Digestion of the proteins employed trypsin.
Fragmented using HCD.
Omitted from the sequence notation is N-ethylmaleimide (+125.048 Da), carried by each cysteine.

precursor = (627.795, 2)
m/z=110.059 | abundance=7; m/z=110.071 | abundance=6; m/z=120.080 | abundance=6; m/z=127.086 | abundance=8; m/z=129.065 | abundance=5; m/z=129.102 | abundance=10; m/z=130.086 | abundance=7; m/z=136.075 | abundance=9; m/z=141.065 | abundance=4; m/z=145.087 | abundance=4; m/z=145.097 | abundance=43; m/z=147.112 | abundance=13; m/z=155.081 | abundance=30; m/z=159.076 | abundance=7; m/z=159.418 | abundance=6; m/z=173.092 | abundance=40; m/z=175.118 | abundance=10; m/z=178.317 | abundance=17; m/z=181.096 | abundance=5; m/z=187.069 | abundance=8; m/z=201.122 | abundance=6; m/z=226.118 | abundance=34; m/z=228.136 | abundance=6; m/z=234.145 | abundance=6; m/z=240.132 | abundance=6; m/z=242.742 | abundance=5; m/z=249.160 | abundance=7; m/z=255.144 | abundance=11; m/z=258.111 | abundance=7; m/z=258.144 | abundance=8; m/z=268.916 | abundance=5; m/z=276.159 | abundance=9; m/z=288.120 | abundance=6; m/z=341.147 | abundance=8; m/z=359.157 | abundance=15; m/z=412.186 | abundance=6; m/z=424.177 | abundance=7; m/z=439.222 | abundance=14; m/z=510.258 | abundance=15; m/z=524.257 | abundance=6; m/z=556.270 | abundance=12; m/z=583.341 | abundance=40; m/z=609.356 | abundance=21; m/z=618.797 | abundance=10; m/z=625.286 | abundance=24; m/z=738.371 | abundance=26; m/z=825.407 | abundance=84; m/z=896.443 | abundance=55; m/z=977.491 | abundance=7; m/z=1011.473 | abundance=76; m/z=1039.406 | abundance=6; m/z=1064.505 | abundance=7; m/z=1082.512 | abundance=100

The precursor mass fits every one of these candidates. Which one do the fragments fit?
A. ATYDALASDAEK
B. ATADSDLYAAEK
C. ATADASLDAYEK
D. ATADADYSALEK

The answer is ATADASLDAYEK, option C. b and y ions matched in the spectrum: 4 for A, 7 for B, 12 for C and 8 for D.

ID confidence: 99%
Assignments:
  129.102 y(1)-H2O
  130.086 y(1)-NH3
  136.075 immonium Y
  145.097 a(2)
  147.112 y(1)
  155.081 b(2)-H2O
  159.076 int AS
  173.092 b(2)
  226.118 b(3)-H2O
  258.111 int ADA
  258.144 y(2)-H2O
  276.159 y(2)
  288.120 int TAD
  341.147 b(4)-H2O
  359.157 b(4)
  412.186 b(5)-H2O
  439.222 y(3)
  510.258 y(4)
  618.797 prec-H2O^2+
  625.286 y(5)
  738.371 y(6)
  825.407 y(7)
  896.443 y(8)
  1011.473 y(9)
  1064.505 y(10)-H2O
  1082.512 y(10)